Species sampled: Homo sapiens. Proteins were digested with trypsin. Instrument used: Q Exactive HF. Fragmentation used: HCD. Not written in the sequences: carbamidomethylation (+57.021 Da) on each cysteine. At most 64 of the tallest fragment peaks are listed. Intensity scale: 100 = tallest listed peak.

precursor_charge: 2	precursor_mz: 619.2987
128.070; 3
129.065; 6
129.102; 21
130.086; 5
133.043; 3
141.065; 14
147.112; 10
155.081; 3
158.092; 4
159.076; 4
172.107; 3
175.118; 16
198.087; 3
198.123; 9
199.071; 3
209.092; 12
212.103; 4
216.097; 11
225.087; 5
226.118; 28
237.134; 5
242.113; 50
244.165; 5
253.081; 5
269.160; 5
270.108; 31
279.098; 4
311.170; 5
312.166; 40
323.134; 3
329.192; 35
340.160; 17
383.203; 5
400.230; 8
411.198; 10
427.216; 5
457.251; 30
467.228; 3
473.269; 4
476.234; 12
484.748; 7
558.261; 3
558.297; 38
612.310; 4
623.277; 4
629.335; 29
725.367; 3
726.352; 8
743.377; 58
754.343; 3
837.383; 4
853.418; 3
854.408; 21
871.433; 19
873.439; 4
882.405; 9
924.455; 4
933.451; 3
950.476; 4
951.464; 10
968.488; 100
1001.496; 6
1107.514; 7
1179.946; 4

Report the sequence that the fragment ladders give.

With m/z 619.2987 and charge 2+, the precursor has a neutral mass of 1236.583 Da.

y series, reading in from the C-terminus, initial value water plus a proton (19.018):
y1 175.118: +156.100 = R
y3 329.192: +154.074 = a gap (could be G + P, in either order)
y4 400.230: +71.038 = A
y5 457.251: +57.021 = G
y6 558.297: +101.046 = T
y7 629.335: +71.038 = A
y8 743.377: +114.042 = N
y9 871.433: +128.056 = Q
y10 968.488: +97.055 = P
End of the y ladder to MH+: 269.10 = residues left unassigned

b series | from N-terminus | start H+ (1.007):
b1 141.065: +140.058 = N with the terminal +26.02
b2 270.108: +129.043 = E

These steps get as far as [+26.0157]-NEPQNATGA<gap 154.074>R, leaving the gaps open.

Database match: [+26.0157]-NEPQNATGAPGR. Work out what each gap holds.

154.074: PG, 154.074 by calculation
The whole peptide comes to 1236.585 Da, against 1236.583 measured.

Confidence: probable, 85%
Marked peaks: y10 at 968.488, y8 at 743.377, a2 at 242.113, y3-NH3 at 312.166, y6 at 558.297, y3 at 329.192, b2 at 270.108, y5 at 457.251, y7 at 629.335, int PQ at 226.118, y9-NH3 at 854.408, y9 at 871.433, int PQN at 340.160, y1 at 175.118, b1 at 141.065, y10-NH3 2+ at 476.234, y10-NH3 at 951.464, int PQNA at 411.198, int PQ-CO at 198.123, y8-NH3 at 726.352, y4 at 400.230, y10 2+ at 484.748, int GA at 129.065, y4-NH3 at 383.203, y9-H2O 2+ at 427.216, b2-NH3 at 253.081, y10-H2O at 950.476, y7-NH3 at 612.310, y1-NH3 at 158.092, int TG at 159.076, y9-H2O at 853.418, y8-H2O at 725.367, int PG at 155.081